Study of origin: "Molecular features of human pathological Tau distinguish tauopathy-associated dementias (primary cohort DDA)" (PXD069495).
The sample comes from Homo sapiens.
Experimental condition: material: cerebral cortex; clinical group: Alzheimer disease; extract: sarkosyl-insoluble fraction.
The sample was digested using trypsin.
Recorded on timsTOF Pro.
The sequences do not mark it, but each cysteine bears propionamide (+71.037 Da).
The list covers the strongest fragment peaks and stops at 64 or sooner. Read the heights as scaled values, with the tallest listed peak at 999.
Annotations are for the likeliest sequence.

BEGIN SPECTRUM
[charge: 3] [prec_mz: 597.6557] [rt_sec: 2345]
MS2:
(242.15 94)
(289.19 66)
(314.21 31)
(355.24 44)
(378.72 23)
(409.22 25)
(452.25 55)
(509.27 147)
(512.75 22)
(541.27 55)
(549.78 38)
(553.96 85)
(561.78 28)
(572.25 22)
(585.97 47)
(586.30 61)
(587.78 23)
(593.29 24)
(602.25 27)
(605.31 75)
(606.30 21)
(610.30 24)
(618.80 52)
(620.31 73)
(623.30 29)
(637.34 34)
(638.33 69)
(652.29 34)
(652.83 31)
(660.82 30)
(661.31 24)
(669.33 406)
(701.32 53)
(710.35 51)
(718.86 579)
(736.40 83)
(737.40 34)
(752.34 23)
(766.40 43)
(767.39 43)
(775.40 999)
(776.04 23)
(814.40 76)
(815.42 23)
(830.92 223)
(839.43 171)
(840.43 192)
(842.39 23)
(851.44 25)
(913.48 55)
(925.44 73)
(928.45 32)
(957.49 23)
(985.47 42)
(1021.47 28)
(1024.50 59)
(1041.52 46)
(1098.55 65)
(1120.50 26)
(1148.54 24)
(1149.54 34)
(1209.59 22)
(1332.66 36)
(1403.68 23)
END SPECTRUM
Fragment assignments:
  289.19 y3 +AAK
  452.25 y4 +Y
  509.27 y5 +G
  637.34 y6 +Q
  736.40 y7 +V
  851.44 y8 +D
  561.78 y10²⁺ +RD
  618.80 y11²⁺ +N
  669.33 y12²⁺ +T
  718.86 y13²⁺ +V
  775.40 y14²⁺ +I
  839.43 y15²⁺ +Q
  242.15 b2 +LQ
  355.24 b3 +I
  620.31 y6-NH3
  610.30 y11-NH3²⁺
  660.82 y12-NH3²⁺
  710.35 y13-NH3²⁺
  766.40 y14-H2O²⁺
  830.92 y15-NH3²⁺
  814.40 b15-NH3²⁺
  314.21 internal-IVT
Putative IDs:
#1 LQIVTNRDDVQGYAAK - 99%
Mods: none; Precursor mass error: +7.3 ppm; Intensity explained: 66%; Bonds covered: 12 of 15; Protein match: AP-2 complex subunit alpha-1 (AP2A1, O95782); Location: 466-481; Taxon: Homo sapiens; Cleavage: one end was not made by the enzyme